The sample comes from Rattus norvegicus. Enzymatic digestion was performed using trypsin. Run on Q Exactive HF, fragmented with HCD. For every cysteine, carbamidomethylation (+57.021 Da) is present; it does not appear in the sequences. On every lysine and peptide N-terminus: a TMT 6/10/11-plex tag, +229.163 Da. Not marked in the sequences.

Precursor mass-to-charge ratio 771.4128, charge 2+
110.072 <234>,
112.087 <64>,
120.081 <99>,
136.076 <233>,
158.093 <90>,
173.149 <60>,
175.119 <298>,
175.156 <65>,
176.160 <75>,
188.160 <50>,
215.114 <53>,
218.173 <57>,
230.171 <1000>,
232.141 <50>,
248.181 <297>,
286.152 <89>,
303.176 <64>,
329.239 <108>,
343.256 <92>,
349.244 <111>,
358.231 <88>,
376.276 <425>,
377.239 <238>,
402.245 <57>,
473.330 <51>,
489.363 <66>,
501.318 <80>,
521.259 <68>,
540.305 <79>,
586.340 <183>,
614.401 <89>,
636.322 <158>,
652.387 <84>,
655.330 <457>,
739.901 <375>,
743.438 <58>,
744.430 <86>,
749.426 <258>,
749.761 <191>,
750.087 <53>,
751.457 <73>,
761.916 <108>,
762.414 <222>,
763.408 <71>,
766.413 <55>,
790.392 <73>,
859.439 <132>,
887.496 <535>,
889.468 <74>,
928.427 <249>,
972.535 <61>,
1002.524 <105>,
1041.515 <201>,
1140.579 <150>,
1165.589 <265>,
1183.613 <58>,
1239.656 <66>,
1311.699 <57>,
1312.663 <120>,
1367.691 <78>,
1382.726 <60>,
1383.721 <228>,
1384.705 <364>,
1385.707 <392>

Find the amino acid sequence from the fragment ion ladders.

At charge 2+, a precursor m/z of 771.4128 gives a neutral mass of 1540.811 Da.

y ions: C-terminus first, starting mass water plus a proton (19.018):
y1 175.119: +156.101 = R
y2 232.141: +57.022 = G
y3 303.176: +71.035 = A
y4 402.245: +99.069 = V
y5 501.318: +99.073 = V
y6 614.401: +113.083 = L/I
y7 743.438: +129.037 = E
y9 887.496: +144.058 = a gap that could be G + S
y10 1002.524: +115.028 = D
y11 1165.589: +163.065 = Y
What is left from the last y ion to MH+: 376.23 = F with the terminal +229.16

Beginning at a proton (1.007), read the b ions from the N-terminus:
b1 377.239: +376.232 = F with the terminal +229.16
b2 540.305: +163.066 = Y
b3 655.330: +115.025 = D
b ion 928.427: +273.097 = a gap that could be C(+57.02) + L/I, or S + W
b ion 1041.515: +113.088 = L/I
b ion 1140.579: +99.064 = V
b ion 1239.656: +99.077 = V
End of the b ladder to MH+ - H2O: 284.15 = a gap that could be Q + R

Partial sequence: FYD<144.058>ELVVAGR. L stands for leucine or isoleucine, which have the same mass.

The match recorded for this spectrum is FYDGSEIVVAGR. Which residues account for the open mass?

Gap 144.058 -> GS (144.053)
Whole peptide: calculated 1540.809 Da, measured 1540.811.

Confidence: 0.99
Peaks accounted for:
- 230.171: whole tag
- 887.496: y9
- 655.330: b3
- 175.119: y1
- 1165.589: y11
- 928.427: b6
- 377.239: b1
- 136.076: immonium Y
- 762.414: precursor-H2O²⁺
- 1041.515: b7
- 1140.579: b8
- 349.244: a1
- 1002.524: y10
- 120.081: immonium F
- 158.093: y1-NH3
- 614.401: y6
- 286.152: y3-NH3
- 501.318: y5
- 540.305: b2
- 1367.691: b11
- 1239.656: b9
- 112.087: immonium R-NH3
- 303.176: y3
- 743.438: y7
- 402.245: y4
- 215.114: y2-NH3
- 232.141: y2